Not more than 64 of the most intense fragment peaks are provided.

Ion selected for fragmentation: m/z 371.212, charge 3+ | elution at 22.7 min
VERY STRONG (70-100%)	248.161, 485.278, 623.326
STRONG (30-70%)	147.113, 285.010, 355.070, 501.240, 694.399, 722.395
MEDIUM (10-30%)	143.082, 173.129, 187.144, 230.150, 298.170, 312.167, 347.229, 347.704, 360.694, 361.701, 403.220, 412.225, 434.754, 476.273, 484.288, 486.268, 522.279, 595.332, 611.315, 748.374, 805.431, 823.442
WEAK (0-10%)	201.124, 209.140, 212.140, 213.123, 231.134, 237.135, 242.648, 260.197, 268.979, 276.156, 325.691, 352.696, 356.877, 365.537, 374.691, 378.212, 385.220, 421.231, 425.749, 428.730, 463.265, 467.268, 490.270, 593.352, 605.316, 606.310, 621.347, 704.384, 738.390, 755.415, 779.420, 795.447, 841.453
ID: [+43.0058]-VTIRDHVTK
Confidence in the match: 0.85
Next best: none of these (0.15)
Chemical formula: C47H82N16O15 | Theoretical neutral mass: 1110.6146 Da | Share of listed intensity explained: 39% | Backbone bonds with an ion: 7 of 8 | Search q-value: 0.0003 | Observed mass: 1110.614 Da | Order not fixed by the main ion series: R4-D5
Fragment annotation: {"y1": 147.11, "y2": 248.16, "y3": 347.23, "y4": 484.29, "y4²⁺": 242.65, "y6": 755.42, "y6²⁺": 378.21, "y7²⁺": 434.75, "y8²⁺": 485.28, "b1": 143.08, "y2-H2O": 230.15, "y2-NH3": 231.13, "y6-NH3": 738.39, "y7-H2O²⁺": 425.75, "y8-H2O²⁺": 476.27, "b5-NH3": 611.32, "b6-NH3": 748.37, "b6-NH3²⁺": 374.69, "p-NH3³⁺": 365.54, "int(IRD)": 385.22, "int(TIRD)": 486.27, "int(IRDH)": 522.28}

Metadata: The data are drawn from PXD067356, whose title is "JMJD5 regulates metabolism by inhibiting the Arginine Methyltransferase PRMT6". Species listed for the study: Homo sapiens and Mus musculus. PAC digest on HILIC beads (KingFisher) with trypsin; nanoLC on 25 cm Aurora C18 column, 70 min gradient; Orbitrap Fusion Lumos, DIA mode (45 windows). The enzyme used for digestion was trypsin. Acquisition details: instrument Orbitrap Fusion Lumos, fragmentation HCD.